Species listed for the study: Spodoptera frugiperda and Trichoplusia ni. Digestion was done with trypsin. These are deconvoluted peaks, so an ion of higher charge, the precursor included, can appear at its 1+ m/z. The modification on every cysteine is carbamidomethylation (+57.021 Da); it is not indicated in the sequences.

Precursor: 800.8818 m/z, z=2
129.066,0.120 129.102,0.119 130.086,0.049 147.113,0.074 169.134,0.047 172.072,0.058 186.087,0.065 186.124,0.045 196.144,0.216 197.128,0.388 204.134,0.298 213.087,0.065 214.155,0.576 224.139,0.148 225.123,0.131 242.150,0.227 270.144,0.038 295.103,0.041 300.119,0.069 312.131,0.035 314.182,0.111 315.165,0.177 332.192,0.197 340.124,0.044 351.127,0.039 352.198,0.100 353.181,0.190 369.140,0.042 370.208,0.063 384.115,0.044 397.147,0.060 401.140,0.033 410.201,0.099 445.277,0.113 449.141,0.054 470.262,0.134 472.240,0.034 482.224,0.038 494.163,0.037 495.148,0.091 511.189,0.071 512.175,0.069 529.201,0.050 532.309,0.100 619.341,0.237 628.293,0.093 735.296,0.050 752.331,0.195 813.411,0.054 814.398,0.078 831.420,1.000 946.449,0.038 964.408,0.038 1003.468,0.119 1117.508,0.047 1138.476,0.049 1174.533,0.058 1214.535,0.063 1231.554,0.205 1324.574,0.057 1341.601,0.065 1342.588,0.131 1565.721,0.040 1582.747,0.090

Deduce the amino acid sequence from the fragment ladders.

Neutral mass 1599.749 Da (precursor m/z 800.8818, 2+).

Reading the y ions from the C-terminus, with water plus a proton (19.018) as the start:
y1 147.113: +128.095 = K
y2 204.134: +57.021 = G
y3 332.192: +128.058 = Q
y4 445.277: +113.085 = L/I
y5 532.309: +87.032 = S
y6 619.341: +87.032 = S
y8 831.420: +212.079 = possibly D + P (order not shown)
y9 946.449: +115.029 = D
y10 1003.468: +57.019 = G
y11 1117.508: +114.040 = N
y12 1174.533: +57.025 = G
y13 1231.554: +57.021 = G
MH+ - last y ion: 369.20 = unidentified residues

Starting from a proton (1.007), the b series reads from the N-terminus:
b2 242.150: +241.143 = possibly L/I + Q (order not shown)
b3 370.208: +128.058 = Q

These singly charged ions give only part of the sequence: [241.143 Da]QGGNGD[212.079 Da]SSLQGK. L is written for L/I.

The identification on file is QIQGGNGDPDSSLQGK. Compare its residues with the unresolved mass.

QI accounts for the 241.143 gap (calc. 241.143).
PD accounts for the 212.079 gap (calc. 212.080).
Peptide mass: 1599.749 Da (calculated).

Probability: 99%
Explained peaks: {"y8": 831.420, "a2": 214.155, "y2": 204.134, "y6": 619.341, "b2": 242.150, "y13": 1231.554, "y3": 332.192, "b8-H2O": 752.331, "b3-NH3": 353.181, "y3-NH3": 315.165, "b2-H2O": 224.139, "y14-NH3": 1342.588, "b2-NH3": 225.123, "y1-H2O": 129.102, "y10": 1003.468, "y4": 445.277, "y3-H2O": 314.182, "y5": 532.309, "b3-H2O": 352.198, "b4-NH3": 410.201, "int(PDSSLQ)": 628.293, "y8-NH3": 814.398, "y1": 147.113, "int(PDS)": 300.119, "y14-H2O": 1341.601, "int(DP)": 213.087, "int(QG)": 186.087, "b3": 370.208, "y13-NH3": 1214.535, "y12": 1174.533, "int(GN)": 172.072, "y8-H2O": 813.411, "b12-H2O": 1138.476, "y1-NH3": 130.086, "y11": 1117.508, "y2-H2O": 186.124, "b10-H2O": 964.408, "y9": 946.449}